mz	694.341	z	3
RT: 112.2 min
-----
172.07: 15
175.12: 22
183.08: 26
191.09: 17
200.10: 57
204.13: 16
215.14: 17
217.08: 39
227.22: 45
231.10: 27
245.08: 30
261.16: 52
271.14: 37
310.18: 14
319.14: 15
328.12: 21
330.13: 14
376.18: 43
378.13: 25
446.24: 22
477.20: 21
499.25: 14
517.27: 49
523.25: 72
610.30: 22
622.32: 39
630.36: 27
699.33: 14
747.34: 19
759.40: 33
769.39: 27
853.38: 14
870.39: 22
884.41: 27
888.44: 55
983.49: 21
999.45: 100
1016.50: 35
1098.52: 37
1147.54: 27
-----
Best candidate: AQALDAEGNLVDDFVFDGGK - high, 90%
Molecular formula: C91H137N23O33 | Backbone bonds with an ion: 14 of 19 | Protein: L-2-hydroxyglutarate dehydrogenase, mitochondrial (l2hgdh, B8A6D3) | Residues: 395-414 | Organism: Danio rerio | Order not shown by the fragments: A1-Q2, L4-D5, A6-E7, G8-N9, G19-K20
Peak identities: 204.13 (y2 +GK) | 261.16 (y3 +G) | 376.18 (y4 +D) | 523.25 (y5 +F) | 622.32 (y6 +V) | 769.39 (y7 +F) | 884.41 (y8 +D) | 999.45 (y9 +D) | 1098.52 (y10 +V) | 200.10 (b2 +AQ) | 271.14 (b3 +A) | 499.25 (b5 +LD) | 699.33 (b7 +AE) | 870.39 (b9 +GN) | 983.49 (b10 +L) | 183.08 (b2-NH3) | 853.38 (b9-NH3) | 172.07 (internal GN) | 330.13 (internal VDD) | 378.13 (internal DDF) | 477.20 (internal VDDF)

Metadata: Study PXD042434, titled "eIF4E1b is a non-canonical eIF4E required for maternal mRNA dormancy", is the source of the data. Origin (species): Danio rerio. enzyme=trypsin. Fragmentation mode: HCD.